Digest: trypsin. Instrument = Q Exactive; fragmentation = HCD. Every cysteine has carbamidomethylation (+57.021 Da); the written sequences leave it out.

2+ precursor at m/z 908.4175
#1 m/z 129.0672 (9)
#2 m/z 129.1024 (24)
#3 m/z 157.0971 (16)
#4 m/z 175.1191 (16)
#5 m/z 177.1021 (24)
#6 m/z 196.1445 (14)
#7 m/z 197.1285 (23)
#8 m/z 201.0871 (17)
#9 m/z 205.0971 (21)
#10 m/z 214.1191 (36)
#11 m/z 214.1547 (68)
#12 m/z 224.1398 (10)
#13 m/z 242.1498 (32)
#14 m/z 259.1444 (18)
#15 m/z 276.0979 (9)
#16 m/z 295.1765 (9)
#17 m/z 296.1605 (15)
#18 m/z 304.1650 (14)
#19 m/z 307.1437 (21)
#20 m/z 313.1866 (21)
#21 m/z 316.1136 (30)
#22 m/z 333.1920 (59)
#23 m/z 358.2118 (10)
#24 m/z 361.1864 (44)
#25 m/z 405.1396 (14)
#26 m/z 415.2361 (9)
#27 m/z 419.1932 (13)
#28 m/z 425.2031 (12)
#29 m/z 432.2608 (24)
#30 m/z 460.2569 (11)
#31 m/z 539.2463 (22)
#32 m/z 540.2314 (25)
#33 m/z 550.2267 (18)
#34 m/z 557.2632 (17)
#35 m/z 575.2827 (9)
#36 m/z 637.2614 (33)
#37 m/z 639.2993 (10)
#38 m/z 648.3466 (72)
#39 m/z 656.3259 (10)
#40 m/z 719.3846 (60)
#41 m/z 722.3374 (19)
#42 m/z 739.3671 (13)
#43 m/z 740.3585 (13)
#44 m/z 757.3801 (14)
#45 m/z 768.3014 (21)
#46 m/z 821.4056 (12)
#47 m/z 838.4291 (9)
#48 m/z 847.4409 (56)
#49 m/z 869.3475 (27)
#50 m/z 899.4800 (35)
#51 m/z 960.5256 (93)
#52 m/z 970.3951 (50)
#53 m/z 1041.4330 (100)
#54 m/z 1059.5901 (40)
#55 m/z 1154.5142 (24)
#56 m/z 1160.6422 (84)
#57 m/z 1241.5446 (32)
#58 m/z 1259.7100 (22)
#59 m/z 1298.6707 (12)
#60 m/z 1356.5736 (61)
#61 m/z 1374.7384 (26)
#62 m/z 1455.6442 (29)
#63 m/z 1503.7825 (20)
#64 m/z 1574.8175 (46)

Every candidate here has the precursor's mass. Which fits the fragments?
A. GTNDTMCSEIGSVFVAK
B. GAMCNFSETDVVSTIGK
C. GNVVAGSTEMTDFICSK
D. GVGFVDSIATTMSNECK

D.

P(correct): 0.99
Labelled peaks:
- 307.1437: y2 +CK
- 550.2267: y4 +NE
- 637.2614: y5 +S
- 768.3014: y6 +M
- 869.3475: y7 +T
- 970.3951: y8 +T
- 1041.4330: y9 +A
- 1154.5142: y10 +I
- 1241.5446: y11 +S
- 1356.5736: y12 +D
- 1455.6442: y13 +V
- 157.0971: b2 +GV
- 214.1191: b3 +G
- 361.1864: b4 +F
- 460.2569: b5 +V
- 575.2827: b6 +D
- 757.3801: b8-18
- 129.1024: a2
- 333.1920: a4
- 432.2608: a5
- 304.1650: int. VGF
- 419.1932: int. GFVD